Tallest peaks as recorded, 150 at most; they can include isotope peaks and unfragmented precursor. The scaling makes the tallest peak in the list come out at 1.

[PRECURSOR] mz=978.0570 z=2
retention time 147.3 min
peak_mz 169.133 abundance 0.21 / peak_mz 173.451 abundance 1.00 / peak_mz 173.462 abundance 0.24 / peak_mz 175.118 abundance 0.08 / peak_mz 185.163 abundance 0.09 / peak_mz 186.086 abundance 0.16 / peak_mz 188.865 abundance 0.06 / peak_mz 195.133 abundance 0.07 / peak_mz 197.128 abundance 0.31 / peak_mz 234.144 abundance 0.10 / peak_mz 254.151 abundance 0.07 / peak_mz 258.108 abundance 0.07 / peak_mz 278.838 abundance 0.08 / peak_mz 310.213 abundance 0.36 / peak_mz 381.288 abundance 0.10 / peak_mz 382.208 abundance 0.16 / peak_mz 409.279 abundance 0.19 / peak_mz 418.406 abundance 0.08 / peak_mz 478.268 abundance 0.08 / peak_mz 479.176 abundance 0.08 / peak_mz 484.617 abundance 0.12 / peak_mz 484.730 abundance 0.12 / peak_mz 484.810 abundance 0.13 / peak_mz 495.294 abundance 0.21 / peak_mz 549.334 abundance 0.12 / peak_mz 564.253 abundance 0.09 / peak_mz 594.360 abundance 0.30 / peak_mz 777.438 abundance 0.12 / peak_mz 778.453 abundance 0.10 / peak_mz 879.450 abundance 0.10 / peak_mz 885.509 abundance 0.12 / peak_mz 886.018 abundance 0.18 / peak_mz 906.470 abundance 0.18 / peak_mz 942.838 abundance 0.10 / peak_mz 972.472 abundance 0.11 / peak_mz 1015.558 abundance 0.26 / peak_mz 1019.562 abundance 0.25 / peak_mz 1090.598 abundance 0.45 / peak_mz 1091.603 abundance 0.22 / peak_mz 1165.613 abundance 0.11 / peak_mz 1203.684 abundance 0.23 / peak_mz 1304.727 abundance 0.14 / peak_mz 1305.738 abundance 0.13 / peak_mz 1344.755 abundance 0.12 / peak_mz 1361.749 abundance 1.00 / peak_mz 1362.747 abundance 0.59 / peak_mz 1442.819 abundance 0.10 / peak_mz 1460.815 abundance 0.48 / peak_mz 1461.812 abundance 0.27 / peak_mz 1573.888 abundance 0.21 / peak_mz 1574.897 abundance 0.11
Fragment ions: 234.144 = y2 | 777.438 = y7 | 906.470 = y8 | 1019.562 = y9 | 1090.598 = y10 | 1203.684 = y11 | 1304.727 = y12 | 1361.749 = y13 | 1460.815 = y14 | 1573.888 = y15 | 885.509 = y17^2 | 186.086 = b2 | 382.208 = b4 | 495.294 = b5 | 594.360 = b6 | 1442.819 = y14-H2O | 778.453 = y15-H2O^2 | 478.268 = b5-NH3 | 169.133 = internal PV-CO | 197.128 = internal PV | 310.213 = internal PVL | 409.279 = internal PVLV | 886.018 = y17^2 13C | 1091.603 = y10 13C | 1305.738 = y12 13C | 1362.747 = y13 13C | 1461.812 = y14 13C | 1574.897 = y15 13C
Suggested sequence: GQPVLVGTIAIETSELLSK [0.99]
Modified residues: none
Chemical formula: C87H151N21O29
Theoretical neutral mass: 1954.0987 Da
Share of listed intensity explained: 67%
Precursor neutral mass: 1954.099 Da

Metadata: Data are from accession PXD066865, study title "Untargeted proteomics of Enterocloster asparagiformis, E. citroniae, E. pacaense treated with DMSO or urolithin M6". Experimental condition: material: cell lysate; treatment: vehicle (DMSO); time: 4 h. The digest was prepared with trypsin. The spectra were recorded on Orbitrap Fusion.